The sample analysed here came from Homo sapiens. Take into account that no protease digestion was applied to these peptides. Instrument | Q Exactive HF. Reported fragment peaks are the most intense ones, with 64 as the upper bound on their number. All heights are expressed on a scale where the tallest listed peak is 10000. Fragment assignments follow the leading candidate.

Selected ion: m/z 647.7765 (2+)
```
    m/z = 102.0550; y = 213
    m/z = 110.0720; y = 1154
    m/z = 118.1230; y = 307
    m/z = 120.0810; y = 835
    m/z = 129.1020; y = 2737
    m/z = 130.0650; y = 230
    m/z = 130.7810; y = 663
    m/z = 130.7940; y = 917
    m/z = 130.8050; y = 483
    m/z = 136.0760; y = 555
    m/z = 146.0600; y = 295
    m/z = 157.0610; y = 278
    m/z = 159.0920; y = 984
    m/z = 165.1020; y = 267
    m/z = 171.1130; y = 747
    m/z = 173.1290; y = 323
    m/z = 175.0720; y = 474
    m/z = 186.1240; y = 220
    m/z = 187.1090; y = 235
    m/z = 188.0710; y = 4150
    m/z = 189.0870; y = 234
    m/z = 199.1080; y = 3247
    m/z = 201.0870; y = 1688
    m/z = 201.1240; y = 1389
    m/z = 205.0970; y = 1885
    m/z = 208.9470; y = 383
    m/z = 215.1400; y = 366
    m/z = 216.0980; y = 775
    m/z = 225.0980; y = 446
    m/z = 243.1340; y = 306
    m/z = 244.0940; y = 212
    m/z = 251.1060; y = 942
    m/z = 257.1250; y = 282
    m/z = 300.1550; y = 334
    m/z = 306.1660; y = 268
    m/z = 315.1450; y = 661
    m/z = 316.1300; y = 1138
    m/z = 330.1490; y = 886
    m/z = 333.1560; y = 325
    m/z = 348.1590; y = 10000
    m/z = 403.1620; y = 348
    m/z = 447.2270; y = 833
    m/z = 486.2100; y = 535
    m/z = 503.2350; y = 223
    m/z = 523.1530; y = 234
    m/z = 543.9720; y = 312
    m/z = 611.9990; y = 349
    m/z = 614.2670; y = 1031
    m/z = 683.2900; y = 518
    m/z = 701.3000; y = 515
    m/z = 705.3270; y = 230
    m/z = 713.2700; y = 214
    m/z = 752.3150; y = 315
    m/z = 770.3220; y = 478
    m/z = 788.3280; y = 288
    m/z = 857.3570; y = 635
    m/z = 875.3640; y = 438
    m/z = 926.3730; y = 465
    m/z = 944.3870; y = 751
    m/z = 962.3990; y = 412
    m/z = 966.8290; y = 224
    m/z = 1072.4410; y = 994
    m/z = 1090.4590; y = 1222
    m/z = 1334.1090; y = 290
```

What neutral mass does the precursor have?
Multiplying (m/z − 1.00728) by 2 gives a neutral mass of 1293.538 Da.

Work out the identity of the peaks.
110.0720 → imm. H
120.0810 → imm. F
159.0920 → imm. W
205.0970 → y1+
225.0980 → b2+
315.1450 → y2-H2O+
316.1300 → y2-NH3+
333.1560 → y2+
403.1620 → y3-NH3+
486.2100 → b4+
614.2670 → b5+
683.2900 → b6-H2O+
701.3000 → b6+
770.3220 → b7-H2O+
788.3280 → b7+
857.3570 → b8-H2O+
875.3640 → b8+
944.3870 → b9-H2O+
962.3990 → b9+
1072.4410 → b10-H2O+
1090.4590 → b10+

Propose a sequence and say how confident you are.
1) HSFNQSSSSQW: 99%

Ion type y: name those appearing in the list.
y1 and y2.

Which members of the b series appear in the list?
b2, b4, b5, b6, b7, b8, b9 and b10.

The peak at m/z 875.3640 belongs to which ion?
The ion at m/z 875.3640 is b8+, corresponding to the first 8 residues (HSFNQSSS), charge 1+.

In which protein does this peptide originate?
RNA-binding protein 7 (RBM7, Q9Y580), residues 179 to 189.